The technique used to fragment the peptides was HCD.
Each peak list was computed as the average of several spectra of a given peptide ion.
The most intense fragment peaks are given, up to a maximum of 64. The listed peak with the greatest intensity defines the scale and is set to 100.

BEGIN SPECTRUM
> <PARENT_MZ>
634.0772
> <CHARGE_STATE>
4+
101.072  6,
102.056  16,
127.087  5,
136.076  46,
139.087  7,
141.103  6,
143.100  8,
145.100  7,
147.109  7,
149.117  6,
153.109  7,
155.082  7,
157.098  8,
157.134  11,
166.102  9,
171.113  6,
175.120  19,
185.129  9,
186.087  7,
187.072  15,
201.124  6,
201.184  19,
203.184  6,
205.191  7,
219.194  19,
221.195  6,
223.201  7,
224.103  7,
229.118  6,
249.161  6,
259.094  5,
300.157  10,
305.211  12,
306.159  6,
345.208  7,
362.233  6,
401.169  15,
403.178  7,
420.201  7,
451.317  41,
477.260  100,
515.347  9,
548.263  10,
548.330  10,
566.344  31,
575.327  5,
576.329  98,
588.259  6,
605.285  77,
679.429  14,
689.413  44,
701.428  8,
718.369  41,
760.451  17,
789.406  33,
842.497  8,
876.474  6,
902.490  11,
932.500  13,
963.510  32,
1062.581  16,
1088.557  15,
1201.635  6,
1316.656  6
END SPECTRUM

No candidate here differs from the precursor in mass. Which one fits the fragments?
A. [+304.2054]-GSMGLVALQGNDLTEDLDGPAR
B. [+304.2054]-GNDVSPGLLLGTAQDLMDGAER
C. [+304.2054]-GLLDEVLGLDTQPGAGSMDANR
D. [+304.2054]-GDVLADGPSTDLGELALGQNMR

D, namely [+304.2054]-GDVLADGPSTDLGELALGQNMR.

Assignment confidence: 99%
Explained peaks: b2+ 477.260; b3+ 576.329; y5+ 605.285; b4+ 689.413; y6+ 718.369; y7+ 789.406; y1+ 175.120; b5+ 760.451; imm(E) 102.056; int AD 187.072; y10+ 1088.557; int PSTD 401.169; b7+ 932.500; tag ion 305.211; int LA-CO 157.134; y8+ 902.490; y4+ 548.263; int LAD 300.157; a3+ 548.330; int LA 185.129; int GP 155.082; int GQ 186.087; y3+ 420.201; y3-NH3+ 403.178; b1+ 362.233; int LG 171.113; y12+ 1316.656; y11+ 1201.635; y2+ 306.159; int DL-CO 201.124; imm(Q) 101.072; int DL 229.118; y5-NH3+ 588.259; int GP-CO 127.087